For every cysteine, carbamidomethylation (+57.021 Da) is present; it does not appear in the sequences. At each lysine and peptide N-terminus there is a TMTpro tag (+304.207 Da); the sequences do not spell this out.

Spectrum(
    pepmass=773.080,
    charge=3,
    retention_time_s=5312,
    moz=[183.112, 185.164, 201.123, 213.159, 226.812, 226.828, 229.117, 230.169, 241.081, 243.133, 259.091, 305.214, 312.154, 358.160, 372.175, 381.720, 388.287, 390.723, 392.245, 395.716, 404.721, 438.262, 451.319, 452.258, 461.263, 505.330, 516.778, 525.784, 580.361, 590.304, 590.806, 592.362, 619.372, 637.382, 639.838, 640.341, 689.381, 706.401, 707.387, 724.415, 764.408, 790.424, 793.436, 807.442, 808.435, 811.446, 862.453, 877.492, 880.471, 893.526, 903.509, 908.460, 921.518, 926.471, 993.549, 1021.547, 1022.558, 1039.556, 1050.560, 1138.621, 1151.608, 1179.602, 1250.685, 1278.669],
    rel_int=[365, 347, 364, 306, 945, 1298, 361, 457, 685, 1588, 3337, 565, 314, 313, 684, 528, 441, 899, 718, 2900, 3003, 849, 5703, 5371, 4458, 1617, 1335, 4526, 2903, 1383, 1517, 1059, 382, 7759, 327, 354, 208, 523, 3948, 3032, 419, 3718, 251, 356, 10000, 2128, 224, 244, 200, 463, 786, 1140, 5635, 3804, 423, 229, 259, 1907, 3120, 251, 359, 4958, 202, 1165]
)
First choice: SLSDTLEEVLS(fo)SSGEK
Conf.: 0.90
Calculated mass: 2316.2193 Da
Cleavages seen: 15 of 15
Residues whose order the peaks leave open: none
Fragment ions: int(LS-18) at 183.11; int(VL-28) at 185.16; int(LS) at 201.12; int(VL) at 213.16; int(EV) at 229.12; int(EE-18) at 241.08; int(LE) at 243.13; int(EE) at 259.09; tag ion at 305.21; int(EEV) at 358.16; int(LEE) at 372.18; b1 at 392.25; y1 at 451.32; b2 at 505.33; y2 at 580.36; b3 at 592.36; y3-18 at 619.37; y3 at 637.38; b4-18 at 689.38; y4-18 at 706.40; b4 at 707.39; y4 at 724.42; b5-18 at 790.42; y5-18 at 793.44; b5 at 808.44; y5 at 811.45; a6 at 893.53; b6-18 at 903.51; y6-18 at 908.46; b6 at 921.52; y6 at 926.47; y7-18 at 1021.55; y7-18 iso1 at 1022.56; y7 at 1039.56; b7 at 1050.56; y8 at 1138.62; a8 at 1151.61; b8 at 1179.60; a9 at 1250.69; b9 at 1278.67

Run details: Digestion: trypsin. Run on Orbitrap Fusion Lumos.